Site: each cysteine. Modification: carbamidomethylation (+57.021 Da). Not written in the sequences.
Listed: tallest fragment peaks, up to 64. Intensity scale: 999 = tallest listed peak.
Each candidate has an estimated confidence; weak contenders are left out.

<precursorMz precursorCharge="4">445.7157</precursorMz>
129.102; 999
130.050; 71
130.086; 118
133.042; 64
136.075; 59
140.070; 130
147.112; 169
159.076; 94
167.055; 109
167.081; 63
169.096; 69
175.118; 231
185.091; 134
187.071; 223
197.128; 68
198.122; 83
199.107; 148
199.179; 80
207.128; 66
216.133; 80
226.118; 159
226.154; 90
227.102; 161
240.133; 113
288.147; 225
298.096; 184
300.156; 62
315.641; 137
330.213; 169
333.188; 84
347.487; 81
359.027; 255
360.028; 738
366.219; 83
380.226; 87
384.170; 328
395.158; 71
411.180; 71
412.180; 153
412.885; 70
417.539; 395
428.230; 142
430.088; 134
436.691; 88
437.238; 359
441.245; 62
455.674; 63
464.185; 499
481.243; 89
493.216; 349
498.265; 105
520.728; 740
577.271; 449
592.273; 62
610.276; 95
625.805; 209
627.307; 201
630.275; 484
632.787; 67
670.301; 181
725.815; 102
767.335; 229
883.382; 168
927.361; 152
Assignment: KSPQGEILCHHCTGR, 0.99
Mods: only the fixed ones
Theoretical neutral mass: 1778.8305 Da
Mass error: +1.8 ppm
Share of listed intensity explained: 53%
Cleavages seen: 11 of 14
Measured neutral mass: 1778.834 Da
Stretches of unproven order: K1-S2, P3-Q4, T13-G14
Fragment annotation: 175.118 (y1) | 333.188 (y3) | 493.216 (y4) | 630.275 (y5) | 315.641 (y5²⁺) | 767.335 (y6) | 384.170 (y6²⁺) | 927.361 (y7) | 464.185 (y7²⁺) | 520.728 (y8²⁺) | 347.487 (y8³⁺) | 577.271 (y9²⁺) | 670.301 (y11²⁺) | 216.133 (b2) | 441.245 (b4) | 498.265 (b5) | 627.307 (b6) | 455.674 (y7-NH3²⁺) | 632.787 (y10-H2O²⁺) | 725.815 (y12-NH3²⁺) | 198.122 (b2-H2O) | 199.107 (b2-NH3) | 481.243 (b5-NH3) | 610.276 (b6-NH3) | 159.076 (TG internal) | 167.081 (SP-H2O internal) | 185.091 (SP internal) | 187.071 (GE internal) | 226.118 (PQ internal) | 298.096 (CH internal) | 300.156 (GEI internal) | 411.180 (LCH internal) | 412.180 (PQGE internal) | 133.042 (Imm-C(cam))

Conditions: Organism: Mus musculus. Sample details: strain: E14TG2a embryonic stem cells; material: nuclear extract; genotype: control (no tagged E2F6); treatment: anti-HA immunoprecipitation. Spectra from Q Exactive Plus.